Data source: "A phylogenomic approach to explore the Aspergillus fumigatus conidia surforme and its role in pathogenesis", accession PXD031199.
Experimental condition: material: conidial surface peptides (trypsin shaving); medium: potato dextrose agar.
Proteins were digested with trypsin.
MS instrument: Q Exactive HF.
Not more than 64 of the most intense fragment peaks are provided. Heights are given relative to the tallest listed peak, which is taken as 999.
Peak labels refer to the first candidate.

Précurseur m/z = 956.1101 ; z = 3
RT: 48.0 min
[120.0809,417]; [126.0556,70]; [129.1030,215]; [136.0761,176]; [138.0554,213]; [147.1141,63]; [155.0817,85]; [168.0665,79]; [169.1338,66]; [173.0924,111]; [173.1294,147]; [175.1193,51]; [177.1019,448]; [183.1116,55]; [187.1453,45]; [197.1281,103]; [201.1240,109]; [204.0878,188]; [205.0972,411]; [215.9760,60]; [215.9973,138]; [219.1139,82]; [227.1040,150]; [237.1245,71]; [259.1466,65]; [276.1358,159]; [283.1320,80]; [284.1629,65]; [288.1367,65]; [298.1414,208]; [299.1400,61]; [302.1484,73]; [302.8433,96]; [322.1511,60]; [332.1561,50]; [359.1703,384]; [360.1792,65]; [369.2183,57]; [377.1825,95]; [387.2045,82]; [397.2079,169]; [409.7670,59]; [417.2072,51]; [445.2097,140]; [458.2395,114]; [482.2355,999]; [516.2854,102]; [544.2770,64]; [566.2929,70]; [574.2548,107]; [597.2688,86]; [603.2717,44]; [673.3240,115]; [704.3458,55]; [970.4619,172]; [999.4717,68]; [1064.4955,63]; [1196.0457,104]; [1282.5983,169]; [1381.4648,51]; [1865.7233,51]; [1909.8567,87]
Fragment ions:
- 120.0809: imm. F
- 136.0761: imm. Y
- 155.0817: int(AT-18)
- 173.0924: int(AT)
- 173.1294: int(TV-28)
- 175.1193: y1
- 177.1019: a2
- 183.1116: int(TV-18)
- 201.1240: int(TV)
- 205.0972: b2
- 219.1139: int(FA)
- 276.1358: b3
- 299.1400: y5^2
- 302.1484: y3-17
- 359.1703: b4-18
- 377.1825: b4
- 458.2395: b5-18
- 482.2355: y4
- 597.2688: y5
- 970.4619: y8
- 999.4717: y18^2
- 1196.0457: y21^2
- 1282.5983: y11
Assignment: GFATVTYEGGETSQRPSQPYIDYGSR
Match confidence: fairly high, 90%
Modifications: none
Calculated monoisotopic mass: 2865.3206 Da
Mass error: -4.2 ppm
Share of listed intensity explained: 56%
Backbone bonds with an ion: 10 of 25
Residues the ladder does not order: G1-F2, T6-E8, G9-R15, P16-Q18, P19-I21, Y23-S25